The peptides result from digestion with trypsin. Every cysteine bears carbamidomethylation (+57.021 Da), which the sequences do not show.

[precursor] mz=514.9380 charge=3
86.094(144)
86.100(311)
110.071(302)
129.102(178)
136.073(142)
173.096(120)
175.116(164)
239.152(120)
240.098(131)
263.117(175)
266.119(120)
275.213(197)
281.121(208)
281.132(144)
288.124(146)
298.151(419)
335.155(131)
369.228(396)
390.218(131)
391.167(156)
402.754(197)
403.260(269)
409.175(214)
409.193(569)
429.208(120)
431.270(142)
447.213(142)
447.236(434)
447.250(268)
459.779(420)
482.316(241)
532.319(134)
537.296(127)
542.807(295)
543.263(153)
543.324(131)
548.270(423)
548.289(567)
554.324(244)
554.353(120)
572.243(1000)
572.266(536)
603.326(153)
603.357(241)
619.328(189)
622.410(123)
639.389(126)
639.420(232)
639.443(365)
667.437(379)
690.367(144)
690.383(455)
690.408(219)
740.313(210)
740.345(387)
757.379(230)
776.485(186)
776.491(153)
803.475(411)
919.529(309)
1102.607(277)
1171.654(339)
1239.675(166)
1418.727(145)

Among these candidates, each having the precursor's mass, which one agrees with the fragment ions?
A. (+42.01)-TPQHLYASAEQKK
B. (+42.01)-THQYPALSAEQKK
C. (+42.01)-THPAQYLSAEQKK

Candidate B. Counting the matched b and y ions gives 6 for A, 11 for B and 8 for C.

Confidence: 0.99
Explained peaks:
mz,ion
86.094,imm. L/I
110.071,imm. H
129.102,y(1)-H2O
136.073,imm. Y
263.117,b(2)-H2O
275.213,y(2)
281.121,b(2)
288.124,SAE internal
335.155,b(5)²⁺
391.167,b(3)-H2O
403.260,y(3)
409.175,b(3)
532.319,y(4)
572.243,b(4)
603.357,y(5)
690.383,y(6)
740.345,b(6)
803.475,y(7)